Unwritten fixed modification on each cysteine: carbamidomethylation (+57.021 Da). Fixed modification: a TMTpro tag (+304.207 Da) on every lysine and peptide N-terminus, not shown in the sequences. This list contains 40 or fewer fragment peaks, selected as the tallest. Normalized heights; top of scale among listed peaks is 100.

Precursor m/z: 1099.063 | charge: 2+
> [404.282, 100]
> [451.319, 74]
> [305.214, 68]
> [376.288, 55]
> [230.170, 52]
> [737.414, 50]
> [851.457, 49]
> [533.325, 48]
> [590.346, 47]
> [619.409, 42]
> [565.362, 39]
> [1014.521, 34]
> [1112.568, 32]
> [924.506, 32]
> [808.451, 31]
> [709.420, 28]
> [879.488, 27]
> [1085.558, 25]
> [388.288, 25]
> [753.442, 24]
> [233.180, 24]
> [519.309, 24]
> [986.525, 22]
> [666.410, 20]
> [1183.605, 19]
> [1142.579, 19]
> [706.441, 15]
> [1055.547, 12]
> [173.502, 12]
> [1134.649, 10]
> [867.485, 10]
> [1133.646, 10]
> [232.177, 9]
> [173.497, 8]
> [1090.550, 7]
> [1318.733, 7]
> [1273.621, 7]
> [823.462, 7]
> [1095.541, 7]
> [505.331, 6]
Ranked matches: {"VEGFNYAGMGNSTNK": "secure, 99%"}
Mods: only the fixed ones
Formula: C83[13C]14H151N21[15N]4O30S
Calculated mass: 2196.1130 Da
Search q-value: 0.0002
Source protein: ATP-dependent RNA helicase A (Dhx9, A0A8I6ABZ7)
Position in protein: 40-54
Protein's organism: Rattus norvegicus
Precursor neutral mass: 2196.111 Da
Peak annotations:
> [404.282, 100] (b1)
> [451.319, 74] (y1)
> [305.214, 68] (intact tag)
> [376.288, 55] (a1)
> [230.170, 52] (unassigned)
> [737.414, 50] (b4)
> [851.457, 49] (b5)
> [533.325, 48] (b2)
> [590.346, 47] (b3)
> [619.409, 42] (unassigned)
> [565.362, 39] (y2)
> [1014.521, 34] (b6)
> [1112.568, 32] (y8)
> [924.506, 32] (y6)
> [808.451, 31] (unassigned)
> [709.420, 28] (a4)
> [879.488, 27] (unassigned)
> [1085.558, 25] (b7)
> [388.288, 25] (unassigned)
> [753.442, 24] (y4)
> [233.180, 24] (unassigned)
> [519.309, 24] (unassigned)
> [986.525, 22] (a6)
> [666.410, 20] (y3)
> [1183.605, 19] (y9)
> [1142.579, 19] (b8)
> [706.441, 15] (unassigned)
> [1055.547, 12] (y7)
> [173.502, 12] (unassigned)
> [1134.649, 10] (unassigned)
> [867.485, 10] (y5)
> [1133.646, 10] (unassigned)
> [232.177, 9] (unassigned)
> [173.497, 8] (unassigned)
> [1090.550, 7] (prec-NH3^2+)
> [1318.733, 7] (unassigned)
> [1273.621, 7] (b9)
> [823.462, 7] (a5)
> [1095.541, 7] (y8-NH3)
> [505.331, 6] (a2)

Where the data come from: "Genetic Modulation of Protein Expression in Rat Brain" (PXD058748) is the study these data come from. Organism: Rattus norvegicus. Recorded for this sample: material: whole brain. The protease here was trypsin. These are HCD spectra acquired on Orbitrap Fusion.